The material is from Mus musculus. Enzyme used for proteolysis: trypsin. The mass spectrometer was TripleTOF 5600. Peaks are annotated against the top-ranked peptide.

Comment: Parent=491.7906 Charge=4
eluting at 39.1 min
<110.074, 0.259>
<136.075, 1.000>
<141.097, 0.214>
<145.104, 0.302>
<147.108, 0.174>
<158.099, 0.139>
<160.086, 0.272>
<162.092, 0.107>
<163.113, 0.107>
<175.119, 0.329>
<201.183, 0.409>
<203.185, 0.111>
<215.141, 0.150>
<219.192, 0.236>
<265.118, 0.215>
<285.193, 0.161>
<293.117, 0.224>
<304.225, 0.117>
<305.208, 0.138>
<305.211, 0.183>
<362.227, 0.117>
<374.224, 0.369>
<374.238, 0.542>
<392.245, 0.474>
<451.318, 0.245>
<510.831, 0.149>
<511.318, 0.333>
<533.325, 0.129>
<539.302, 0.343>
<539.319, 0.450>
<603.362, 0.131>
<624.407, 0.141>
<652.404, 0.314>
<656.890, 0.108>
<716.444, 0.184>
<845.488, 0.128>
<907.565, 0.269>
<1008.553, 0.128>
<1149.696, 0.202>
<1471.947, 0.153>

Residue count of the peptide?
Number of residues: 11.

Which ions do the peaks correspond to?
175.119 is y1 +R; 907.565 is y5; 510.831 is y6++ +I; 1149.696 is y7 +E; 656.890 is y8++ +Y; 392.245 is b1 +[+304.2054]-S; 539.319 is b2 +F; 652.404 is b3 +L; 511.318 is a2; 624.407 is a3; 136.075 is Imm-Y

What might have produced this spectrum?
[+304.2054]-SFLYEIVSNK[+304.2054]R (99%)

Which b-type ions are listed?
b1, b2 and b3.

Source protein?
Deoxynucleoside triphosphate triphosphohydrolase SAMHD1 (Samhd1, Q60710), residues 327 to 337.